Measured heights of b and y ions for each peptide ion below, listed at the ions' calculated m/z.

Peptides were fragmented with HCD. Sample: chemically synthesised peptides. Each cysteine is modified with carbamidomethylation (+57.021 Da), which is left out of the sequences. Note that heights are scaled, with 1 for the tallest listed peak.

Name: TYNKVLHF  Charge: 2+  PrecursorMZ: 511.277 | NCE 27
166.086 ... 0.74 (y1)
265.118 ... 0.53 (b2)
303.145 ... 0.44 (y2)
379.161 ... 0.07 (b3)
379.221 ... 0.18 (y6²⁺)
416.229 ... 0.20 (y3)
428.737 ... 0.39 (b7²⁺)
460.753 ... 0.23 (y7²⁺)
507.256 ... 0.07 (b4)
515.298 ... 0.22 (y4)
606.325 ... 0.12 (b5)
643.393 ... 0.25 (y5)
719.409 ... 0.23 (b6)
757.436 ... 1.00 (y6)
856.468 ... 0.07 (b7)

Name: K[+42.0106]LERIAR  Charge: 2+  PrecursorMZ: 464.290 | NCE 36
175.119 ... 1.00 (y1)
246.156 ... 0.16 (y2)
258.174 ... 0.37 (y4²⁺)
284.197 ... 0.24 (b2)
285.174 ... 0.05 (b4²⁺)
359.240 ... 0.24 (y3)
379.238 ... 0.05 (y6²⁺)
413.239 ... 0.06 (b3)
569.341 ... 0.35 (b4)
682.425 ... 0.11 (b5)
753.462 ... 0.23 (b6)

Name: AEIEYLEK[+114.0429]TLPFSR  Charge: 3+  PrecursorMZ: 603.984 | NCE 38
175.119 ... 0.07 (y1)
201.087 ... 0.27 (b2)
253.640 ... 0.07 (y4²⁺)
262.151 ... 0.05 (y2)
314.171 ... 0.06 (b3)
409.219 ... 0.09 (y3)
443.214 ... 0.04 (b4)
481.775 ... 0.02 (y7²⁺)
506.272 ... 1.00 (y4)
606.277 ... 0.03 (b5)
619.356 ... 0.15 (y5)
719.361 ... 0.01 (b6)
720.404 ... 0.25 (y6)
962.542 ... 0.09 (y7)
1091.584 ... 0.09 (y8)
1204.668 ... 0.04 (y9)
1367.732 ... 0.02 (y10)

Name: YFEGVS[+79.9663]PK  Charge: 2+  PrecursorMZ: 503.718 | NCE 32
147.113 ... 0.67 (y1)
244.166 ... 1.00 (y2)
311.139 ... 0.58 (b2)
411.164 ... 0.22 (y3)
567.254 ... 0.75 (y5)
696.296 ... 0.61 (y6)
843.365 ... 0.85 (y7)

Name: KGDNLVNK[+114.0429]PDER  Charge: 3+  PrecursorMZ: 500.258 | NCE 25
175.119 ... 0.05 (y1)
258.624 ... 0.21 (y4²⁺)
301.151 ... 0.01 (b3)
304.162 ... 0.09 (y2)
379.693 ... 0.12 (y5²⁺)
415.194 ... 0.03 (b4)
419.188 ... 0.05 (y3)
436.715 ... 0.16 (y6²⁺)
486.249 ... 0.05 (y7²⁺)
492.267 ... 0.32 (b8²⁺)
516.241 ... 1.00 (y4)
528.278 ... 0.23 (b5)
598.307 ... 0.02 (b10²⁺)
627.346 ... 0.18 (b6)
657.326 ... 0.02 (y10²⁺)
662.828 ... 0.02 (b11²⁺)
685.837 ... 0.06 (y11²⁺)
741.389 ... 0.11 (b7)
872.422 ... 0.21 (y6)
983.527 ... 0.08 (b8)

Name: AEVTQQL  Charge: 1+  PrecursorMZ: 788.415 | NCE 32
132.102 ... 0.04 (y1)
201.087 ... 1.00 (b2)
260.160 ... 0.42 (y2)
300.155 ... 0.52 (b3)
388.219 ... 0.11 (y3)
401.203 ... 0.37 (b4)
489.267 ... 0.09 (y4)
529.262 ... 0.17 (b5)
657.320 ... 0.10 (b6)

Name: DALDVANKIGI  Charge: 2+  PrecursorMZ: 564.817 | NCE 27
132.102 ... 0.14 (y1)
187.071 ... 0.67 (b2)
189.123 ... 0.44 (y2)
300.155 ... 0.35 (b3)
302.207 ... 0.04 (y3)
357.729 ... 0.05 (y7²⁺)
414.217 ... 0.02 (b8²⁺)
415.182 ... 0.67 (b4)
430.302 ... 0.13 (y4)
471.785 ... 0.11 (y9²⁺)
514.251 ... 0.19 (b5)
544.345 ... 0.32 (y5)
585.288 ... 0.09 (b6)
615.382 ... 1.00 (y6)
699.331 ... 0.04 (b7)
714.451 ... 0.47 (y7)
827.426 ... 0.12 (b8)
829.478 ... 0.83 (y8)
940.510 ... 0.37 (b9)
942.562 ... 0.11 (y9)
997.531 ... 0.15 (b10)